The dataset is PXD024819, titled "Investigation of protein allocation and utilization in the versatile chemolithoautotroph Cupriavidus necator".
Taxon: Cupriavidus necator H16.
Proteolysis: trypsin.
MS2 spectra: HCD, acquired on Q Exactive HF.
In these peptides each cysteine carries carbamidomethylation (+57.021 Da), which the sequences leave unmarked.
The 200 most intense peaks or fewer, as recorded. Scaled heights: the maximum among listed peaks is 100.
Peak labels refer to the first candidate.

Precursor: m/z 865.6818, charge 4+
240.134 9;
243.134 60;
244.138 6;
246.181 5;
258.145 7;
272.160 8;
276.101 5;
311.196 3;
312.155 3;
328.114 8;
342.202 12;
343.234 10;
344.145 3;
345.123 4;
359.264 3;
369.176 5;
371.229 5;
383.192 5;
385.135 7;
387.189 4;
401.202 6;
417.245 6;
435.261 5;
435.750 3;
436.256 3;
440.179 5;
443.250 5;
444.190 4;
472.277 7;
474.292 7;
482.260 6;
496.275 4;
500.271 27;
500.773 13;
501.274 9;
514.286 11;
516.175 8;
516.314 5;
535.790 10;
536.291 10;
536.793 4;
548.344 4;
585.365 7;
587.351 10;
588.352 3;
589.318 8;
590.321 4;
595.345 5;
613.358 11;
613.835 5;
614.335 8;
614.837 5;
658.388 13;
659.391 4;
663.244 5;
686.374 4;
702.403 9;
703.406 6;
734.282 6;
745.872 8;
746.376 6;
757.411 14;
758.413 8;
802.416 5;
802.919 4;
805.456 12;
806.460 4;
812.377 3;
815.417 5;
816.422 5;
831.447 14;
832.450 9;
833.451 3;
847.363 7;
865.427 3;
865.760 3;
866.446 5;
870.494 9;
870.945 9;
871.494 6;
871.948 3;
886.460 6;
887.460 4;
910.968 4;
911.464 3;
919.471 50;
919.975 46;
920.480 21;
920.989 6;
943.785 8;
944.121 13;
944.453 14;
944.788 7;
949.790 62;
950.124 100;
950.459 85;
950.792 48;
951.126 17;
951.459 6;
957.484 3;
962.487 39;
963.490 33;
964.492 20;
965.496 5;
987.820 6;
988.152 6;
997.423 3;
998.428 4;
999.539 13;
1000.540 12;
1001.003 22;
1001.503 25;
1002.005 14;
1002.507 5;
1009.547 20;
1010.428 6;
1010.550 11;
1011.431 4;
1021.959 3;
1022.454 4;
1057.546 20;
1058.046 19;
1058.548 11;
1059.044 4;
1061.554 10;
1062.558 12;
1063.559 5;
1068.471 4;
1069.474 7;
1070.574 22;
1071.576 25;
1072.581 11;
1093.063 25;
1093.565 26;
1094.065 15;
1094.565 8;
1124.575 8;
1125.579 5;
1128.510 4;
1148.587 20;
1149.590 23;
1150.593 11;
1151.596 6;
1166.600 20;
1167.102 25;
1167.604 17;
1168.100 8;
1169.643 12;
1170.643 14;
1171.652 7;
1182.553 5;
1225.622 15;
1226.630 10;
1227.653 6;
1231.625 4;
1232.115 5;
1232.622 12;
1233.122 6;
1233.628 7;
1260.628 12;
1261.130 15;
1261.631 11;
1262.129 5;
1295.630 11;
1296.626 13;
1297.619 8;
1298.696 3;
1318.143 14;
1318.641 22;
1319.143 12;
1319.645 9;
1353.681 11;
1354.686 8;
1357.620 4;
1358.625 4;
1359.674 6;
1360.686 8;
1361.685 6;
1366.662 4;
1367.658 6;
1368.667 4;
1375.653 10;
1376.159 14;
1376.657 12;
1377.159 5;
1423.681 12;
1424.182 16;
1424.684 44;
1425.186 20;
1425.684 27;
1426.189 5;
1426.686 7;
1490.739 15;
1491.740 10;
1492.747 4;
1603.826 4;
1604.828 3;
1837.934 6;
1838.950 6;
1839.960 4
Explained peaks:
417.25 y3
516.31 y4
587.35 y5
658.39 y6
805.46 y7
1009.55 y9
1124.58 y10
1225.62 y11
1353.68 y12
1490.74 y13
745.87 y13++
1603.83 y14
802.42 y14++
870.95 y15++
1837.93 y16
919.47 y16++
1001.00 y17++
1057.55 y18++
1093.06 y19++
1166.60 y20++
1260.63 y22++
1318.14 y23++
1375.65 y24++
949.79 y25+++
243.13 b2
342.20 b3
443.25 b4
500.27 b5
613.36 b6
496.28 y9-H2O++
1366.66 y24-H2O++
482.26 b5-H2O
595.35 b6-H2O
472.28 a5
585.37 a6
240.13 int(VTG-H2O)
258.15 int(VTG)
272.16 int(TGL)
328.11 int(PDN[Deamidated])
371.23 int(VTGL)
383.19 int(GLPD)
385.14 int(PDN[Deamidated]G)
387.19 int(EVTG)
516.18 int(PDN[Deamidated]GM)
663.24 int(PDN[Deamidated]GMF)
244.14 b2 isotope
501.27 b5 isotope
588.35 y5 isotope
659.39 y6 isotope
746.38 y13++ isotope
802.92 y14++ isotope
806.46 y7 isotope
919.98 y16++ isotope
920.48 y16++ 2nd isotope
920.99 y16++ 3rd isotope
950.12 y25+++ isotope
950.46 y25+++ 2nd isotope
950.79 y25+++ 3rd isotope
1001.50 y17++ isotope
1002.01 y17++ 2nd isotope
1002.51 y17++ 3rd isotope
1010.55 y9 isotope
1058.05 y18++ isotope
1058.55 y18++ 2nd isotope
1059.04 y18++ 3rd isotope
1093.57 y19++ isotope
1094.07 y19++ 2nd isotope
1094.57 y19++ 3rd isotope
1125.58 y10 isotope
1167.10 y20++ isotope
1167.60 y20++ 2nd isotope
1168.10 y20++ 3rd isotope
1226.63 y11 isotope
1261.13 y22++ isotope
1261.63 y22++ 2nd isotope
1262.13 y22++ 3rd isotope
1318.64 y23++ isotope
1319.14 y23++ 2nd isotope
1319.65 y23++ 3rd isotope
1354.69 y12 isotope
1376.16 y24++ isotope
1376.66 y24++ 2nd isotope
1377.16 y24++ 3rd isotope
1491.74 y13 isotope
1492.75 y13 2nd isotope
1604.83 y14 isotope
1838.95 y16 isotope
1839.96 y16 2nd isotope
Peptide call: IEVTGLPDN[Deamidated]GMFALYPHLHQTDGFFAAVLER, 98%
Elemental formula: C159H235N39O46S
Error: +0.3 ppm
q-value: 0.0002
From protein: RsmB/NOP family class I SAM-dependent RNA methyltransferase (sun1, Q0K7A5)
Residues whose order the peaks leave open: I1-E2, G10-M11, G23-F24, L29-R31